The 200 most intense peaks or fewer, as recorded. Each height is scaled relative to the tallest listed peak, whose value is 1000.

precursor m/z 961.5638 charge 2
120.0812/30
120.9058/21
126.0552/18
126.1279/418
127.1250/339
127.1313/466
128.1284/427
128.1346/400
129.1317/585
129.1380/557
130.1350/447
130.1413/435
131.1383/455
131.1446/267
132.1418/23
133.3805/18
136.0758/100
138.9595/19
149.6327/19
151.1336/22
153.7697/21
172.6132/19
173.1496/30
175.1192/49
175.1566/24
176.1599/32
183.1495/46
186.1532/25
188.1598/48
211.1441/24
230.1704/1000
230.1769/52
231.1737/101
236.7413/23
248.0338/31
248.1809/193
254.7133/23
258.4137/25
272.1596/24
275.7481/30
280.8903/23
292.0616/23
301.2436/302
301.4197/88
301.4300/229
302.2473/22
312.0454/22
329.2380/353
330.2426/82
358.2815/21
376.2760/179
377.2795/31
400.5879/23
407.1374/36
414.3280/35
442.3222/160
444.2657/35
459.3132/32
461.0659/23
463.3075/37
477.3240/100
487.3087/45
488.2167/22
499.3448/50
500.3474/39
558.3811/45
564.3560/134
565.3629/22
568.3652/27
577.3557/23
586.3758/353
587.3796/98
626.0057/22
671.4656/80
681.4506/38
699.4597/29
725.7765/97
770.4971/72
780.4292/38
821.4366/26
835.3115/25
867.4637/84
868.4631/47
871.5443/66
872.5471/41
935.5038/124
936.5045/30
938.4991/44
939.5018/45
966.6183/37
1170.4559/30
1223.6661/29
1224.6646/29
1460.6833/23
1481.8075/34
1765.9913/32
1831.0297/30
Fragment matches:
376.2760: y1
477.3240: y2
564.3560: y3
780.4292: y5
867.4637: y6
938.4991: y7
1223.6661: y10
329.2380: b1
442.3222: b2
499.3448: b3
586.3758: b4
699.4597: b5
770.4971: b6
871.5443: b7
459.3132: y2-H2O
568.3652: b4-H2O
681.4506: b5-H2O
966.6183: b8-H2O
301.2436: a1
414.3280: a2
558.3811: a4
671.4656: a5
272.1596: internal SIA
230.1704: cleaved tag
126.1279: reporter ion
127.1250: reporter ion
127.1313: reporter ion
128.1284: reporter ion
128.1346: reporter ion
129.1317: reporter ion
129.1380: reporter ion
130.1350: reporter ion
130.1413: reporter ion
131.1383: reporter ion
131.1446: reporter ion
132.1418: reporter ion isotope
231.1737: cleaved tag isotope
302.2473: a1 isotope
330.2426: b1 isotope
377.2795: y1 isotope
565.3629: y3 isotope
587.3796: b4 isotope
868.4631: y6 isotope
872.5471: b7 isotope
939.5018: y7 isotope
1224.6646: y10 isotope
Possible peptides:
* [TMT6plex]-VIGSIATIASSESTK[TMT6plex] (99%)
Modifications: a TMT 6/10/11-plex tag on the N-terminus and a TMT 6/10/11-plex tag on K15; Calculated monoisotopic mass: 1921.1138 Da; Error: -0.4 ppm; Cleavages seen: 13 of 14; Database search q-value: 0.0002; Source protein: VPS10 domain-containing receptor SorCS3 (Sorcs3, Q8VI51); Residues whose order the peaks leave open: S11-E12

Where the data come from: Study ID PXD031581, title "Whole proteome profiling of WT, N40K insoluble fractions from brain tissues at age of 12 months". The material is from Mus musculus. Sample conditions: run type: fraction series; material: hippocampus; time: 12 months of age; extract: RIPA-insoluble fraction (8 M urea, 2% SDS); tmt mix: wild type and N40K transgenic; fraction: 25. The sample was digested using trypsin. Spectra were recorded on Q Exactive HF using HCD fragmentation.